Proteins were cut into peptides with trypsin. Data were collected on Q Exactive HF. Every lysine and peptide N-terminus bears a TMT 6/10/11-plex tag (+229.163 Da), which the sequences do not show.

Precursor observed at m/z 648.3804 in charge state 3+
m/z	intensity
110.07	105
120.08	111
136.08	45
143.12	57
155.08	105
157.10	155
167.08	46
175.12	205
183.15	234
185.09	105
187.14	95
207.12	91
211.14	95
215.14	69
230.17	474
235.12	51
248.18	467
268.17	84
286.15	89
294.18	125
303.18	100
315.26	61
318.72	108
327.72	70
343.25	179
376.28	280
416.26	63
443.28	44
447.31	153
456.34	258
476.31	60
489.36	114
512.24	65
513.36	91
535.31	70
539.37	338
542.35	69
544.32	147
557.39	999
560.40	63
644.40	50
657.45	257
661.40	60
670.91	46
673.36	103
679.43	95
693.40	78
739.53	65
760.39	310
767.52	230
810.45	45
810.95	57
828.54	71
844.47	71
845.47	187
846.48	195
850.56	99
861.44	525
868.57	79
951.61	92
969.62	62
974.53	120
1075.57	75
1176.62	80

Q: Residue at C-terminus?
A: Arginine (R)

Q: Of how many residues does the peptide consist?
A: A total of 15 residues.

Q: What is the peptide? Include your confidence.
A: LLTPITTLTSEQIQR
Estimated confidence: confident, 99%

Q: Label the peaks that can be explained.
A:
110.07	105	?
120.08	111	?
136.08	45	?
143.12	57	?
155.08	105	?
157.10	155	?
167.08	46	?
175.12	205	y1
183.15	234	int. PI-CO
185.09	105	?
187.14	95	int. LT-CO
207.12	91	?
211.14	95	int. PI
215.14	69	int. LT
230.17	474	whole tag
235.12	51	?
248.18	467	?
268.17	84	?
286.15	89	y2-NH3
294.18	125	?
303.18	100	y2
315.26	61	a1
318.72	108	?
327.72	70	?
343.25	179	b1
376.28	280	?
416.26	63	y3
443.28	44	?
447.31	153	?
456.34	258	b2
476.31	60	?
489.36	114	?
512.24	65	?
513.36	91	?
535.31	70	?
539.37	338	b3-H2O
542.35	69	?
544.32	147	y4
557.39	999	b3
560.40	63	?
644.40	50	?
657.45	257	?
661.40	60	?
670.91	46	?
673.36	103	y5
679.43	95	?
693.40	78	?
739.53	65	a5
760.39	310	y6
767.52	230	b5
810.45	45	?
810.95	57	?
828.54	71	?
844.47	71	?
845.47	187	?
846.48	195	?
850.56	99	b6-H2O
861.44	525	y7
868.57	79	b6
951.61	92	b7-H2O
969.62	62	b7
974.53	120	y8
1075.57	75	y9
1176.62	80	y10